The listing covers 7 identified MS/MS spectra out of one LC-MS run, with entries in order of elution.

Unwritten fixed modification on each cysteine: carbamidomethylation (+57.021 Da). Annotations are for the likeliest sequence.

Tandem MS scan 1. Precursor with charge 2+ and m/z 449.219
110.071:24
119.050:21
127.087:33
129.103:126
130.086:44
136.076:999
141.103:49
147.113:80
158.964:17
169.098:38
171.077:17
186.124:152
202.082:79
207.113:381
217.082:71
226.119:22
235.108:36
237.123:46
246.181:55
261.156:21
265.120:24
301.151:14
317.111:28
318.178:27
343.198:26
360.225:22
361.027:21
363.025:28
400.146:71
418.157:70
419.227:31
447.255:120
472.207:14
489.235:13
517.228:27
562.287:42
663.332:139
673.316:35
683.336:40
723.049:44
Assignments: 147.11 is y1+, 246.18 is y2+, 360.23 is y3+, 447.26 is y4+, 562.29 is y5+, 663.33 is y6+, 235.11 is b2+, 129.10 is y1-H2O+, 130.09 is y1-NH3+, 343.20 is y3-NH3+, 207.11 is a2+, 202.08 is int SN, 217.08 is int TD, 237.12 is int YT-CO, 265.12 is int YT, 301.15 is int SNV, 317.11 is int DSN, 418.16 is int TDSN, 136.08 is Y immonium
Peptide call: AYTDSNVK, probability 99%
Elemental formula: C38H60N10O15 | Theoretical neutral mass: 896.4240 Da | Bonds covered: 6 of 7 | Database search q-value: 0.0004 | From protein: NAD nucleotidase (nadN, A0AAE6ISJ6) | Residues: 583-590

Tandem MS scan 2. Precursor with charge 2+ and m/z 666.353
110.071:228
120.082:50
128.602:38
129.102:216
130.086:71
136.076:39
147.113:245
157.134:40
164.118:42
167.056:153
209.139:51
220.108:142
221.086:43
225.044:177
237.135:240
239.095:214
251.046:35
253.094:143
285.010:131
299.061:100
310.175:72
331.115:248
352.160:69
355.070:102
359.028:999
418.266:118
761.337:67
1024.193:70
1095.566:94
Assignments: 147.11 is y1+, 418.27 is y4+, 1095.57 is y10+, 237.14 is b2+, 352.16 is b3+, 129.10 is y1-H2O+, 130.09 is y1-NH3+, 209.14 is a2+, 110.07 is H immonium, 120.08 is F immonium
Peptide call: VHDKTAFDTGIK, probability 90%
Elemental formula: C59H94N16O19 | Theoretical neutral mass: 1330.6881 Da | Bonds covered: 4 of 11 | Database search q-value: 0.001 | From protein: Uncharacterized protein (FUT82_09835, A0A0B7GVI6) | Residues: 205-216

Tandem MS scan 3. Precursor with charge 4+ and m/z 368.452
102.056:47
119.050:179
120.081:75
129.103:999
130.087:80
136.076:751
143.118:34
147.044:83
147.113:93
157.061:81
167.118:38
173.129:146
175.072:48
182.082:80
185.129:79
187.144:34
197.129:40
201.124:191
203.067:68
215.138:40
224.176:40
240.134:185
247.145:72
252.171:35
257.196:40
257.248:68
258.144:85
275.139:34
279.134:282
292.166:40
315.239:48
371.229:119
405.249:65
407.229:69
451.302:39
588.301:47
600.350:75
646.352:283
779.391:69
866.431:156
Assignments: 182.08 is y1+, 279.13 is y2+, 407.23 is y3+, 779.39 is y6+, 866.43 is y7+, 292.17 is b2+, 405.25 is b3+, 646.35 is y5-H2O+, 275.14 is b2-NH3+, 102.06 is E immonium, 136.08 is Y immonium
Peptide call: YKLTVSDEKKPY, probability 99%
Elemental formula: C68H107N15O21 | Theoretical neutral mass: 1469.7766 Da | Bonds covered: 7 of 11 | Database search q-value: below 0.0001 | From protein: Large ribosomal subunit protein bL34 (rpmH, A0A0B7GSJ0) | Residues: 40-51

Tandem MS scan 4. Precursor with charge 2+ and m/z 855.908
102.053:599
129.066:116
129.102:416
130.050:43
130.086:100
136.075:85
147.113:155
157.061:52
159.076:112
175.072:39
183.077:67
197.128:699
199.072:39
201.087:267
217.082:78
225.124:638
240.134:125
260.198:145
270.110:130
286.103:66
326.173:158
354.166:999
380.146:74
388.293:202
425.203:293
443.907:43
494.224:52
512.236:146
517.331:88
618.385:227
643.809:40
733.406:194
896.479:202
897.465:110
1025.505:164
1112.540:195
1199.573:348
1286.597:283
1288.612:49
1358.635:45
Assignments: 147.11 is y1+, 260.20 is y2+, 388.29 is y3+, 517.33 is y4+, 618.39 is y5+, 733.41 is y6+, 896.48 is y7+, 1025.51 is y8+, 1112.54 is y9+, 1199.57 is y10+, 1286.60 is y11+, 643.81 is y11++, 225.12 is b2+, 354.17 is b3+, 425.20 is b4+, 512.24 is b5+, 129.10 is y1-H2O+, 130.09 is y1-NH3+, 494.22 is b5-H2O+, 197.13 is a2+, 326.17 is a3+, 157.06 is int SS-H2O, 159.08 is int AS, 175.07 is int SS, 183.08 is int EA-H2O, 199.07 is int SE-H2O, 201.09 is int EA, 217.08 is int SE, 380.15 is int SEY, 136.08 is Y immonium
Peptide call: (pyro)-QIEASSSEYDTEKLK, probability 99%
Elemental formula: C73H115N17O30 | Theoretical neutral mass: 1709.7996 Da | Bonds covered: 13 of 14 | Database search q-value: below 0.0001 | From protein: Chaperonin GroEL (groL, A0A0B7GQ81) | Residues: 351-365

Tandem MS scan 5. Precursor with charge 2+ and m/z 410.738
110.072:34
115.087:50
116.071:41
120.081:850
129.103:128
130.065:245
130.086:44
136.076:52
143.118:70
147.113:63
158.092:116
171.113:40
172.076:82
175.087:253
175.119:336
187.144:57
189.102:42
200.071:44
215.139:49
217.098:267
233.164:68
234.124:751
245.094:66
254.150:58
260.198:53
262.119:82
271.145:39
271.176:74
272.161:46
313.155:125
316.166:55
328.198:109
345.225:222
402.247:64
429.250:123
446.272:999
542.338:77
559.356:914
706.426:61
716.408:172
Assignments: 175.12 is y1+, 345.23 is y3+, 446.27 is y4+, 559.36 is y5+, 706.43 is y6+, 262.12 is b2+, 158.09 is y1-NH3+, 271.18 is y2-NH3+, 328.20 is y3-NH3+, 429.25 is y4-NH3+, 245.09 is b2-NH3+, 234.12 is a2+, 143.12 is int GL-CO, 171.11 is int GL, 187.14 is int IT-CO, 215.14 is int IT, 254.15 is int ITG-H2O, 272.16 is int ITG, 120.08 is F immonium
Peptide call: NFITGLR, probability 99%
Elemental formula: C37H61N11O10 | Theoretical neutral mass: 819.4603 Da | Bonds covered: 5 of 6 | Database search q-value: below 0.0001 | From protein: GntR family transcriptional regulator (FUT82_10530, A0A0B7GU03) | Residues: 93-99

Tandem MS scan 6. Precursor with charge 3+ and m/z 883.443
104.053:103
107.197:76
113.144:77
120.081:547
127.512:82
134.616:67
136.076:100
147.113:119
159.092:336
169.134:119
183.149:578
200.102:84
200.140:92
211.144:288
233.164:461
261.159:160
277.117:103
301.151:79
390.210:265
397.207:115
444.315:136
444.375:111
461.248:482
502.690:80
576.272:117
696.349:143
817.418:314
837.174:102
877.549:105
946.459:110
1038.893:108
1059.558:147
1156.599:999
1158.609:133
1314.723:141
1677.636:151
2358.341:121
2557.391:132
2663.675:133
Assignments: 147.11 is y1+, 576.27 is y5+, 817.42 is y8+, 946.46 is y9+, 1059.56 is y10+, 1156.60 is y11+, 261.16 is b2+, 390.21 is b3+, 461.25 is b4+, 233.16 is a2+, 183.15 is int IP-CO, 200.10 is int AQ, 211.14 is int IP, 277.12 is int FE, 301.15 is int SVN, 397.21 is int PLEG, 104.05 is M immonium, 120.08 is F immonium, 159.09 is W immonium
Peptide call: LFEAQMMDLSVNIPLEGALDAGWK, probability 90%
Elemental formula: C119H186N28O36S2 | Theoretical neutral mass: 2647.3026 Da | Bonds covered: 9 of 23 | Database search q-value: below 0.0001 | From protein: V-type ATP synthase beta chain (atpB, A0A0B7GT84) | Residues: 383-406

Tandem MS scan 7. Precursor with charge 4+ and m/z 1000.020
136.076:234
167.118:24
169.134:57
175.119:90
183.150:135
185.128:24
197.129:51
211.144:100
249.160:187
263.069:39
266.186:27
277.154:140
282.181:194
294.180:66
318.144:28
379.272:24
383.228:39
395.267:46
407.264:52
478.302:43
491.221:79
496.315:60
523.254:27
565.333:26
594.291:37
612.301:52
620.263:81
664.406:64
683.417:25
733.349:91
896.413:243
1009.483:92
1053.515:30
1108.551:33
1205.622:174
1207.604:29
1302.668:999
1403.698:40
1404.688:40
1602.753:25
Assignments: 175.12 is y1+, 491.22 is y4+, 620.26 is y5+, 733.35 is y6+, 896.41 is y7+, 1009.48 is y8+, 1108.55 is y9+, 1205.62 is y10+, 1302.67 is y11+, 1403.70 is y12+, 277.15 is b2+, 612.30 is b5+, 1053.52 is b9+, 523.25 is b4-H2O+, 594.29 is b5-H2O+, 249.16 is a2+, 169.13 is int PV-CO, 183.15 is int PI-CO, 185.13 is int AL, 197.13 is int PV, 211.14 is int PI, 263.07 is int DM(ox), 282.18 is int PIA, 294.18 is int PPV, 383.23 is int TPIA, 395.27 is int PIAL, 407.26 is int PPVI, 496.32 is int PIALT, 683.42 is int PPVIYL, 136.08 is Y immonium
Peptide call: LYYTALDNVGNLTPIALTSVIVDM(ox)TPPVIYLENSDR, probability 90%
Elemental formula: C180H286N42O58S | Theoretical neutral mass: 3996.0442 Da | Bonds covered: 13 of 35 | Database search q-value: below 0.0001 | From protein: Ig-like domain-containing protein (TPHV1_120073, A0A0B7GQT3) | Residues: 191-226

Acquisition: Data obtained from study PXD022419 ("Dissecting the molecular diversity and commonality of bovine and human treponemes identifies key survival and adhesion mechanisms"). Recorded for this sample: material: cell pellet. Proteins were digested with trypsin. The mass spectrometer used for acquisition was Q Exactive.